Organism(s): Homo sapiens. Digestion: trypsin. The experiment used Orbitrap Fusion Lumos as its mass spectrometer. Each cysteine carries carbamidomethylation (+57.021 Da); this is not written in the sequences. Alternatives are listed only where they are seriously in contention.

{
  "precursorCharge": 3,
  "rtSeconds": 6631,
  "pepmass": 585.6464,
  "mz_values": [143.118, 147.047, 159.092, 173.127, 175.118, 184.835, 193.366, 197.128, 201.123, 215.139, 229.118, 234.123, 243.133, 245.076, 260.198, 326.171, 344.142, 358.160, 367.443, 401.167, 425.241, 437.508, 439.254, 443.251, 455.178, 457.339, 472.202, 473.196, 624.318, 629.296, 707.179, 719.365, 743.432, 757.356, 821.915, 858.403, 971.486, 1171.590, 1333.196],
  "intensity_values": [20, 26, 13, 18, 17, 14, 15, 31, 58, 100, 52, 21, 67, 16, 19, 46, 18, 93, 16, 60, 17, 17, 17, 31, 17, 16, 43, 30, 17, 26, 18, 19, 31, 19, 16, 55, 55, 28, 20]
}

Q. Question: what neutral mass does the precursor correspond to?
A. (m/z − 1.00728) × 3 = 1753.917 Da.

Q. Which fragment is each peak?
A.
* 175.118 = y1
* 215.139 = a2
* 243.133 = b2
* 358.160 = b3
* 443.251 = internal DLIT
* 629.296 = y5
* 757.356 = y6
* 858.403 = y7
* 971.486 = y8

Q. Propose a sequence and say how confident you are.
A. LEDLITVITQTESHR - confident

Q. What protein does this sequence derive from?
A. V-type proton ATPase 116 kDa subunit a 4 (ATP6V0A4, Q9HBG4), residues 267 to 281.

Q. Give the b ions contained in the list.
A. b2 and b3.

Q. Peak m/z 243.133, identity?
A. The identity of the m/z 243.133 peak is b2: the first 2 residues (LE), charge 1+.

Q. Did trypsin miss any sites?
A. None present.